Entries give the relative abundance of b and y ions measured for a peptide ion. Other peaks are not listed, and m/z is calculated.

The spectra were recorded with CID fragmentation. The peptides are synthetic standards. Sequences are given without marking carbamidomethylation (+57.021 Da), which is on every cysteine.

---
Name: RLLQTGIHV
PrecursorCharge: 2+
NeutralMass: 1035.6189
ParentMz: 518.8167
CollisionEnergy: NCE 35
peak_list:
  255.145: 23  # y2+
  256.171: 2  # b4++
  368.229: 1  # y3+
  383.277: 2  # b3+
  425.251: 2  # y4+
  460.277: 100  # b8++
  511.335: 4  # b4+
  526.298: 2  # y5+
  612.383: 3  # b5+
  669.404: 8  # b6+
  782.488: 80  # b7+
  919.547: 1  # b8+

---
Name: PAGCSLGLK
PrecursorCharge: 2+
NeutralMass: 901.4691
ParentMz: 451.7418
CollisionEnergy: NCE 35
peak_list:
  147.113: 3  # y1+
  169.097: 17  # b2+
  226.119: 3  # b3+
  260.197: 1  # y2+
  317.218: 6  # y3+
  386.149: 3  # b4+
  430.302: 2  # y4+
  517.334: 6  # y5+
  586.265: 1  # b6+
  643.287: 3  # b7+
  677.365: 6  # y6+
  734.387: 100  # y7+
  756.371: 5  # b8+
  805.424: 48  # y8+

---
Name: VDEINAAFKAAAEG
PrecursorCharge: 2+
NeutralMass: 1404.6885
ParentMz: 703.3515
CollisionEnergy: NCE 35
peak_list:
  215.103: 1  # b2+
  276.119: 6  # y3+
  344.145: 5  # b3+
  347.156: 2  # y4+
  418.193: 3  # y5+
  457.229: 6  # b4+
  475.241: 2  # y10++
  494.759: 2  # b9++
  530.277: 2  # b10++
  531.783: 3  # y11++
  546.288: 14  # y6+
  565.796: 37  # b11++
  571.272: 12  # b5+
  596.304: 3  # y12++
  601.314: 12  # b12++
  642.309: 11  # b6+
  653.817: 6  # y13++
  665.836: 100  # b13++
  693.357: 18  # y7+
  713.346: 4  # b7+
  764.394: 15  # y8+
  835.431: 8  # y9+
  860.415: 12  # b8+
  949.474: 17  # y10+
  988.510: 5  # b9+
  1059.547: 5  # b10+
  1062.558: 6  # y11+
  1130.584: 29  # b11+
  1191.600: 1  # y12+
  1201.621: 21  # b12+

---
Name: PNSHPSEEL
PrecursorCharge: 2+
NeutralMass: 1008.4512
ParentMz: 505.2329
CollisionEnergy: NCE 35
peak_list:
  212.103: 3  # b2+
  261.145: 3  # y2+
  299.135: 2  # b3+
  310.643: 1  # b6++
  356.169: 1  # y6++
  375.164: 3  # b7++
  390.187: 5  # y3+
  436.194: 65  # b4+
  439.686: 100  # b8++
  456.707: 3  # y8++
  477.219: 6  # y4+
  533.247: 3  # b5+
  574.272: 80  # y5+
  620.279: 5  # b6+
  749.321: 17  # b7+
  798.363: 7  # y7+
  878.364: 16  # b8+
  912.406: 3  # y8+

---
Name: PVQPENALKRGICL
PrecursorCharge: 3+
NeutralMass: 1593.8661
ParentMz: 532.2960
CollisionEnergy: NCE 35
peak_list:
  197.128: 11  # b2+
  292.133: 2  # y2+
  325.187: 14  # b3+
  373.721: 2  # y6++
  422.240: 1  # b4+
  430.263: 1  # y7++
  465.781: 3  # y8++
  489.274: 3  # b9++
  522.803: 10  # y9++
  551.282: 2  # b5+
  587.324: 2  # y10++
  618.339: 3  # y5+
  635.850: 71  # y11++
  652.378: 3  # b12++
  665.325: 2  # b6+
  699.880: 100  # y12++
  732.393: 3  # b13++
  736.362: 2  # b7+
  746.434: 4  # y6+
  749.414: 31  # y13++

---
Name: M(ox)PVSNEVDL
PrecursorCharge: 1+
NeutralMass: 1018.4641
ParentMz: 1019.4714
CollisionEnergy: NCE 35
peak_list:
  344.164: 19  # b3+
  346.197: 2  # y3+
  431.196: 10  # b4+
  475.240: 2  # y4+
  545.239: 22  # b5+
  589.283: 3  # y5+
  674.281: 58  # b6+
  676.315: 29  # y6+
  773.350: 85  # b7+
  775.383: 13  # y7+
  872.436: 6  # y8+
  888.377: 100  # b8+

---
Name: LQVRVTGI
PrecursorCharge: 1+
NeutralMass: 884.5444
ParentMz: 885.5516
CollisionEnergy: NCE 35
peak_list:
  341.218: 4  # b3+
  497.319: 20  # b4+
  545.341: 4  # y5+
  596.388: 6  # b5+
  644.409: 6  # y6+
  697.436: 4  # b6+
  754.457: 12  # b7+
  772.468: 100  # y7+

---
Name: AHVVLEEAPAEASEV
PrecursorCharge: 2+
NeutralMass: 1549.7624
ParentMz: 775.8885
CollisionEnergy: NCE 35
peak_list:
  247.129: 2  # y2+
  308.172: 4  # b3+
  334.161: 5  # y3+
  405.198: 6  # y4+
  407.240: 5  # b4+
  509.272: 2  # b10++
  520.324: 10  # b5+
  534.241: 6  # y5+
  573.793: 9  # b11++
  605.278: 2  # y6+
  609.312: 23  # b12++
  649.367: 13  # b6+
  652.828: 18  # b13++
  702.330: 77  # y7+
  717.349: 80  # b14++
  778.409: 3  # b7+
  849.446: 100  # b8+
  902.410: 7  # y9+
  946.499: 3  # b9+
  1017.536: 17  # b10+
  1031.453: 8  # y10+
  1144.537: 6  # y11+
  1146.579: 31  # b11+
  1217.616: 30  # b12+
  1304.648: 15  # b13+

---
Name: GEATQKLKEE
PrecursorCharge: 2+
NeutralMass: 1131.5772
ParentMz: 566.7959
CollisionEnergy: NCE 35
peak_list:
  187.071: 12  # b2+
  258.108: 13  # b3+
  277.103: 9  # y2+
  359.156: 10  # b4+
  387.721: 4  # y6++
  405.198: 32  # y3+
  428.748: 15  # b8++
  438.245: 37  # y7++
  473.764: 100  # y8++
  487.215: 18  # b5+
  493.269: 96  # b9++
  518.282: 32  # y4+
  538.285: 10  # y9++
  615.310: 9  # b6+
  646.377: 32  # y5+
  728.394: 53  # b7+
  774.436: 12  # y6+
  856.489: 42  # b8+
  875.483: 14  # y7+
  946.520: 13  # y8+
  985.531: 1  # b9+